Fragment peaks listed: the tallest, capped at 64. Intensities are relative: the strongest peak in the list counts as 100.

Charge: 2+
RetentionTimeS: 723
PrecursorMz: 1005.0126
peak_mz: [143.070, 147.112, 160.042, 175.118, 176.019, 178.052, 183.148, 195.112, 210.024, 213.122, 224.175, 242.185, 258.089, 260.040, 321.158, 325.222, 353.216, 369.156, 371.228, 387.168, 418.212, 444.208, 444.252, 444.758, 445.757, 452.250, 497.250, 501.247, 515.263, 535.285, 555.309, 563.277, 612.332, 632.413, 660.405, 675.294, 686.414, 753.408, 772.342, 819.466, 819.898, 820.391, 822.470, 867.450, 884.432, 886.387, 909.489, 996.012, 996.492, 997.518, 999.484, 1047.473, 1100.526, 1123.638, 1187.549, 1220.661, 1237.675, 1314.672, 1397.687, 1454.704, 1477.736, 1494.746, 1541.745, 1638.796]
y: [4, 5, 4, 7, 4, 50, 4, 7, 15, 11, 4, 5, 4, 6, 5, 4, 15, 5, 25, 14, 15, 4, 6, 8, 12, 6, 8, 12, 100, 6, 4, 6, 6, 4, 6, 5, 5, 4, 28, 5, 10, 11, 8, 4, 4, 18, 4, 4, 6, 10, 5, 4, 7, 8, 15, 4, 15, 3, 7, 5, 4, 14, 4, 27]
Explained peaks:
147.112 → y1
195.112 → PP internal
224.175 → b2-H2O
242.185 → b2
258.089 → PC[+57.0215] internal
321.158 → y2
353.216 → b3-H2O
369.156 → PPC[+71.0371] internal
371.228 → b3
418.212 → y3
452.250 → PSGPI internal
497.250 → y4-H2O
515.263 → y4
555.309 → b5
612.332 → b6
675.294 → y5
772.342 → y6
819.898 → y15²⁺
822.470 → b8
884.432 → y16²⁺
886.387 → y7
909.489 → b9
996.012 → prec-H2O²⁺
996.492 → prec-NH3²⁺
999.484 → y8
1100.526 → y9
1123.638 → b11
1187.549 → y10
1220.661 → b12-NH3
1237.675 → b12
1397.687 → y12
1454.704 → y13
1477.736 → b14-NH3
1494.746 → b14
1541.745 → y14
1638.796 → y15
Top hit: KLEPSGPISTINPC[+57.0215]PPC[+71.0371]K
How sure: 90%
Formula: C87H145N23O27S2 | Calculated mass: 2008.0122 Da | Intensity explained: 64% | Backbone bonds with an ion: 15 of 17 | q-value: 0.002 | Observed mass: 2008.011 Da

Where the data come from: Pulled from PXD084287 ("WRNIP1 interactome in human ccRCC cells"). The analysed material came from Homo sapiens. Proteins were subjected to digestion with trypsin. Note that the data were acquired on Q Exactive HF with HCD fragmentation.